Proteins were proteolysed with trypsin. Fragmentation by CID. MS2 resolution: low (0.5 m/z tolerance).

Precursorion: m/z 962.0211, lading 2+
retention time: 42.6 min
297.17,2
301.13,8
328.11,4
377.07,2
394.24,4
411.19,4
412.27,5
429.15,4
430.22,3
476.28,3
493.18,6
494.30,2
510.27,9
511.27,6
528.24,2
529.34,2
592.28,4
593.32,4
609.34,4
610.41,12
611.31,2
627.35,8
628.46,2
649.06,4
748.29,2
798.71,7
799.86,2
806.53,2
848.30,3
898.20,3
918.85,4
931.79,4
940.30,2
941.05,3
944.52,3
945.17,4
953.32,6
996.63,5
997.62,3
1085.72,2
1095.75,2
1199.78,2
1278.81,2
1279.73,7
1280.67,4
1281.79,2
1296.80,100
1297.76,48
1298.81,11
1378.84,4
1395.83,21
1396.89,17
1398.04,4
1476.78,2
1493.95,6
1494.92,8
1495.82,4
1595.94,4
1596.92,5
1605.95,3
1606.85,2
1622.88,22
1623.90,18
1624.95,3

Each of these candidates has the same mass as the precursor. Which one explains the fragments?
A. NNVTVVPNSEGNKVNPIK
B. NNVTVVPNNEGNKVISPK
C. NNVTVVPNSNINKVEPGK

Final answer: C, NNVTVVPNSNINKVEPGK.

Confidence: 99%
Annotation: 301.13 y(3); 529.34 y(5); 1199.78 y(11); 1296.80 y(12); 649.06 y(12)^2; 1395.83 y(13); 1494.92 y(14); 1595.94 y(15); 798.71 y(15)^2; 328.11 b(3); 429.15 b(4); 528.24 b(5); 627.35 b(6); 1493.95 b(14); 1622.88 b(15); 1278.81 y(12)-H2O; 1279.73 y(12)-NH3; 1378.84 y(13)-NH3; 411.19 b(4)-H2O; 510.27 b(5)-H2O; 609.34 b(6)-H2O; 610.41 b(6)-NH3; 1605.95 b(15)-NH3; 611.31 b(6)-NH3 13C; 628.46 b(6) 13C; 1280.67 y(12)-NH3 13C; 1297.76 y(12) 13C; 1396.89 y(13) 13C; 1495.82 y(14) 13C; 1596.92 y(15) 13C; 1606.85 b(15)-NH3 13C; 1623.90 b(15) 13C